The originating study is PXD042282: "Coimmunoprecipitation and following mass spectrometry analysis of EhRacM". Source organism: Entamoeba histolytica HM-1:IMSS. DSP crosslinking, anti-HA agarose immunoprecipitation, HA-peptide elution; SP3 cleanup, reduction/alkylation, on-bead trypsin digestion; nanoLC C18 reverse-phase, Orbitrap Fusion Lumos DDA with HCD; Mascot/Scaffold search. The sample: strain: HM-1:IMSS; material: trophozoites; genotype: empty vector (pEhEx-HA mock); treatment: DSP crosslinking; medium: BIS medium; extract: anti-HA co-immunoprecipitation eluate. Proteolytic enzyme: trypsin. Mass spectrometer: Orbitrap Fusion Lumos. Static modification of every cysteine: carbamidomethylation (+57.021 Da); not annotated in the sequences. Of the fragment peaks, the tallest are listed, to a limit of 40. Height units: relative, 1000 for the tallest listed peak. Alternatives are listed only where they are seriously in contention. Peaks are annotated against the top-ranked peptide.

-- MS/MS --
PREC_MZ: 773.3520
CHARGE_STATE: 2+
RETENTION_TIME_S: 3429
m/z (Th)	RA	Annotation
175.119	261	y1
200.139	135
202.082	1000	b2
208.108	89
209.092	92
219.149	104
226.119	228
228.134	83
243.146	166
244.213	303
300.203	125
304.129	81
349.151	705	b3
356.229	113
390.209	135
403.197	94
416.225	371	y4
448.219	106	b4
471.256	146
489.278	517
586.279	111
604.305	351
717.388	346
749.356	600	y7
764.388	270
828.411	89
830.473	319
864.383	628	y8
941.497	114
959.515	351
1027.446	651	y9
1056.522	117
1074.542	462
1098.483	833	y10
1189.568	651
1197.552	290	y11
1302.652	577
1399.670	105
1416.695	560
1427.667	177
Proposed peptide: SNFVAYN[Deamidated]GFEPSGR
Conf.: confident
Other candidates: -
PTMs: deamidation on N7; Chemical formula: C69H96N18O23; Monoisotopic mass: 1544.6896 Da; Precursor error: -0.1 ppm; Explained intensity: 44%; Cleavages seen: 8 of 13; Protein match: tyrosine--tRNA ligase (EHI_009240, C4LZ12); Organism: Entamoeba histolytica; Precursor neutral mass: 1544.689 Da; Residues the ladder does not order: S1-N2, G8-E10, P11-G13